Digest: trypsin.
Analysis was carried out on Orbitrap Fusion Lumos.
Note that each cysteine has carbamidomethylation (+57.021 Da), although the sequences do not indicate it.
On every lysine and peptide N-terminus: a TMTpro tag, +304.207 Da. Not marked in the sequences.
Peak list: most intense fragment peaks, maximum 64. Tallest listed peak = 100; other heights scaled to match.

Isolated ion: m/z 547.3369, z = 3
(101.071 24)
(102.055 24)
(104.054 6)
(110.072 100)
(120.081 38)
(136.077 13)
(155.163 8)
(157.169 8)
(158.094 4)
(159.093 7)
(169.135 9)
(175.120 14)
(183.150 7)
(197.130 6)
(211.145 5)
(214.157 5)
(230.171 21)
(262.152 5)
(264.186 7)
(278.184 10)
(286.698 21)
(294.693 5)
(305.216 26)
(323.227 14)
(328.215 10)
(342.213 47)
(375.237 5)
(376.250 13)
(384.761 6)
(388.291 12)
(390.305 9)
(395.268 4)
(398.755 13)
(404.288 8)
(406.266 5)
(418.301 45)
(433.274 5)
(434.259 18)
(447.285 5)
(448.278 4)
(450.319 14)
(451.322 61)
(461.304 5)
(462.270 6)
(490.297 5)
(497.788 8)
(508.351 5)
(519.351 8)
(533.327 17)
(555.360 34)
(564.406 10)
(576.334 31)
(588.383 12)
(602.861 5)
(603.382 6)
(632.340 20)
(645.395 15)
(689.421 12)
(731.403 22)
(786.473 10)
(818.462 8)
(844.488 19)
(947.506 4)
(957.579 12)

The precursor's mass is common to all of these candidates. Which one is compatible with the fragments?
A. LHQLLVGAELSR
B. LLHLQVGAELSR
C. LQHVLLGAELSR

Select A (LHQLLVGAELSR). The b and y ion matches total 12 for A, 6 for B and 7 for C.

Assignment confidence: near certain, 99%
What each peak is:
* 175.120 = y1
* 262.152 = y2
* 375.237 = y3
* 632.340 = y6
* 731.403 = y7
* 844.488 = y8
* 957.579 = y9
* 418.301 = b1
* 555.360 = b2
* 278.184 = b2++
* 342.213 = b3++
* 398.755 = b4++
* 158.094 = y1-NH3
* 390.305 = a1
* 101.071 = imm(Q)
* 102.055 = imm(E)
* 110.072 = imm(H)
* 305.216 = intact tag